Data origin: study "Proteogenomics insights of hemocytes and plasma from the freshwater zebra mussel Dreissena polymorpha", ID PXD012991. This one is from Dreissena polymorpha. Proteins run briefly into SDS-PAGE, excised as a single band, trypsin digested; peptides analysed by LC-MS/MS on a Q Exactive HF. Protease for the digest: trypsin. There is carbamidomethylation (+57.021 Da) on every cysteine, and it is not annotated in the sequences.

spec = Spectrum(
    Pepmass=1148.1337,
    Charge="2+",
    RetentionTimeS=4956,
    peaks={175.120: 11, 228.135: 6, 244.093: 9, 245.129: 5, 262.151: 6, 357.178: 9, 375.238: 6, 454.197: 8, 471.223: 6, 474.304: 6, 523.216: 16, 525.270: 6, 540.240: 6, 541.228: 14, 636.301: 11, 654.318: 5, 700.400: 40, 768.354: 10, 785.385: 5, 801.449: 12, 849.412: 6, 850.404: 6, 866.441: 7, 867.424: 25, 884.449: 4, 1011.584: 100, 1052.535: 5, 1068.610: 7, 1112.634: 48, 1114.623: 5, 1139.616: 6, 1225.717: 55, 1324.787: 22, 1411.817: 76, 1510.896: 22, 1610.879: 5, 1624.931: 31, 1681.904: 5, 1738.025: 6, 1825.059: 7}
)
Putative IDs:
1. QDLNSLNVSVLTPLTPEVISR, probability 0.99
PTMs: none
Molecular formula: C100H171N27O34
Share of listed intensity explained: 88%
Bond coverage: 17 of 20
Protein: Tr-type G domain-containing protein (DPMN_042200, A0A9D4D0E9)
Protein positions: 19-39
Measured neutral mass: 2294.253 Da
Order taken from the database: Q1-D2, P13-L14, P16-E17
Fragment annotation:
175.12 y1
262.15 y2
375.24 y3
474.30 y4
700.40 y6
801.45 y7
1011.58 y9
1112.63 y10
1225.72 y11
1324.79 y12
1411.82 y13
1510.90 y14
1624.93 y15
1738.03 y16
1825.06 y17
244.09 b2
357.18 b3
471.22 b4
785.39 b7
884.45 b8
454.20 b4-NH3
540.24 b5-H2O
541.23 b5-NH3
768.35 b7-NH3
866.44 b8-H2O
867.42 b8-NH3
1052.54 b10-H2O
1139.62 precursor-NH3²⁺
228.14 int. LN